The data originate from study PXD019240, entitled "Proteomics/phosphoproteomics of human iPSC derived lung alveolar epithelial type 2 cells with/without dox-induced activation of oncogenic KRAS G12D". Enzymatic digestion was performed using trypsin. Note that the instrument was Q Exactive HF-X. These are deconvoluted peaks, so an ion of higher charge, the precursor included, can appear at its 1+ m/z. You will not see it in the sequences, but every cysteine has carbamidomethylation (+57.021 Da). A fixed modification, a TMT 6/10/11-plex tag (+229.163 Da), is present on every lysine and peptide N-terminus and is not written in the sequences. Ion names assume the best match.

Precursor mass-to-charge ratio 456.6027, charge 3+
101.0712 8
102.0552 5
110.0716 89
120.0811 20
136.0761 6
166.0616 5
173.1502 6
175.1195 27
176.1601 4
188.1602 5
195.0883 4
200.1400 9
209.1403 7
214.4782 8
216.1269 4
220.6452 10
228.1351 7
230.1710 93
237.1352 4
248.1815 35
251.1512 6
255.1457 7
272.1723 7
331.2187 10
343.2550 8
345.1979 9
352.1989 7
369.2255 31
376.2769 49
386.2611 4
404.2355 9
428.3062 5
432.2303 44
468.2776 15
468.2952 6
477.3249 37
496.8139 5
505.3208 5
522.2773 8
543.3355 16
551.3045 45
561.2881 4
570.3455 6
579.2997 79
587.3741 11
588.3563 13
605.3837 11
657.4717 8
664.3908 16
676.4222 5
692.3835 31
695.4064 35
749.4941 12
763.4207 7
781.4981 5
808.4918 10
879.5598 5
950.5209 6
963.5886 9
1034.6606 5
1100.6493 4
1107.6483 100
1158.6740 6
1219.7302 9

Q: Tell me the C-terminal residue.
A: It is lysine (K).

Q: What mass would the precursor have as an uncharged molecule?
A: Result 1366.786 Da; calc: (m/z − 1.00728) × 3.

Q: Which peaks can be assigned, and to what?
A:
m/z 376.2769: y1
m/z 477.3249: y2
m/z 605.3837: y3
m/z 676.4222: y4
m/z 345.1979: b1
m/z 432.2303: b2
m/z 579.2997: b3
m/z 692.3835: b4
m/z 763.4207: b5
m/z 587.3741: y3-H2O
m/z 588.3563: y3-NH3
m/z 561.2881: b3-H2O
m/z 404.2355: a2
m/z 551.3045: a3
m/z 664.3908: a4
m/z 101.0712: immonium Q
m/z 120.0811: immonium F
m/z 230.1710: tag ion

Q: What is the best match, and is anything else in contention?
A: DSFLAQTK (confidence 99%)

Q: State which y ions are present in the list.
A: y1, y2, y3 and y4.